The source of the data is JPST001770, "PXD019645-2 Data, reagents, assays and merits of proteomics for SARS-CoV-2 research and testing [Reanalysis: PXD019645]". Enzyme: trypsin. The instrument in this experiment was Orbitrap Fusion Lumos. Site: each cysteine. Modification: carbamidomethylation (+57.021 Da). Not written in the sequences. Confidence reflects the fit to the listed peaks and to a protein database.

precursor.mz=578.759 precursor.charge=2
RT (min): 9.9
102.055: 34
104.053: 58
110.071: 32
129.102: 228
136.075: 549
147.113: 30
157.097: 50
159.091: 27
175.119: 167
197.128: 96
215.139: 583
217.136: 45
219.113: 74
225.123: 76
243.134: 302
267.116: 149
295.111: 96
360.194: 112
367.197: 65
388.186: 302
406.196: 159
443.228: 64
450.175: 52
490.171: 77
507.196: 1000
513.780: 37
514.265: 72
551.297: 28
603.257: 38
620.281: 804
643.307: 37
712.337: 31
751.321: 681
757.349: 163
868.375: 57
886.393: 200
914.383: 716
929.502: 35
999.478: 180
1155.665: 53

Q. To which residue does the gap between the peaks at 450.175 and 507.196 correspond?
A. Here the gap is 57.021, a match for glycine (G) with its residue mass of 57.021.

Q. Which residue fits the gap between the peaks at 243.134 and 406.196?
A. Difference 163.062, in line with tyrosine (Y) (residue mass 163.063).

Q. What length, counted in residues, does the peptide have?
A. It has 9 residues.

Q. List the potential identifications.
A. ELYMIGCDR
Confidence: 99%

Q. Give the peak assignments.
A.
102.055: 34 a1
104.053: 58 imm. M
110.071: 32 ?
129.102: 228 ?
136.075: 549 imm. Y
147.113: 30 ?
157.097: 50 ?
159.091: 27 ?
175.119: 167 y1
197.128: 96 ?
215.139: 583 a2
217.136: 45 ?
219.113: 74 ?
225.123: 76 b2-H2O
243.134: 302 b2
267.116: 149 YM-CO internal
295.111: 96 YM internal
360.194: 112 ?
367.197: 65 ?
388.186: 302 b3-H2O
406.196: 159 b3
443.228: 64 ?
450.175: 52 y3
490.171: 77 y4-NH3
507.196: 1000 y4
513.780: 37 ?
514.265: 72 ?
551.297: 28 ?
603.257: 38 y5-NH3
620.281: 804 y5
643.307: 37 ?
712.337: 31 ?
751.321: 681 y6
757.349: 163 ?
868.375: 57 ?
886.393: 200 ?
914.383: 716 y7
929.502: 35 ?
999.478: 180 ?
1155.665: 53 ?

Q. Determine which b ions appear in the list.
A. b2 and b3.